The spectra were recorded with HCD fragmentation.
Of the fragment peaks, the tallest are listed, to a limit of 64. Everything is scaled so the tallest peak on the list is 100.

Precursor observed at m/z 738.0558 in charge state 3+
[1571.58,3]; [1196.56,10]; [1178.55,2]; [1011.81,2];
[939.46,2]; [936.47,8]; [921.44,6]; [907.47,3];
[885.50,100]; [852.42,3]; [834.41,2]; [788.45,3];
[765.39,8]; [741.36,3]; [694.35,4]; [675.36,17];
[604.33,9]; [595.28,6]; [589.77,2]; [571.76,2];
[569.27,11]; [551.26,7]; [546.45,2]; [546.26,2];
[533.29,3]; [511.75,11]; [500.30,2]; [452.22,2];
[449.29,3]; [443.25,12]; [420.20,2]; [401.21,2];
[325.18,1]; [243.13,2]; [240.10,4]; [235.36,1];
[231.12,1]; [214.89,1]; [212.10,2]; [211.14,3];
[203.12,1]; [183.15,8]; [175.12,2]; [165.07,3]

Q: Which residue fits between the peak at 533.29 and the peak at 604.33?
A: The residue matching the gap of 71.04 is alanine (A), residue mass 71.04.

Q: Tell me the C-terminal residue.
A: Arginine, symbol R.

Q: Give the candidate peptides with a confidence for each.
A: {"GPGAGSAAPVSSTSSLPLAALNMR": 0.99}

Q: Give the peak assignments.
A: 175.12 is y1; 183.15 is internal LP-CO; 211.14 is internal LP; 212.10 is b3; 420.20 is y3; 443.25 is y8^2+; 533.29 is y4; 551.26 is b8-H2O; 569.27 is b8; 604.33 is y5; 675.36 is y6; 765.39 is b10; 788.45 is y7; 834.41 is b11-H2O; 852.42 is b11; 885.50 is y8; 921.44 is b12-H2O; 939.46 is b12; 1196.56 is b15-H2O

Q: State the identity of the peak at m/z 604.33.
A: What appears at m/z 604.33 is y5, namely the last 5 residues (ALNMR), charge 1+.

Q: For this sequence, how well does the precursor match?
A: m/z (calc) = 738.0512; error = +6.2 ppm.

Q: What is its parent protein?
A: Myeloid differentiation primary response protein MyD88 (MYD88, Q99836), residues 5 to 28.

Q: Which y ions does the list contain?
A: y1, y3, y4, y5, y6, y7 and y8.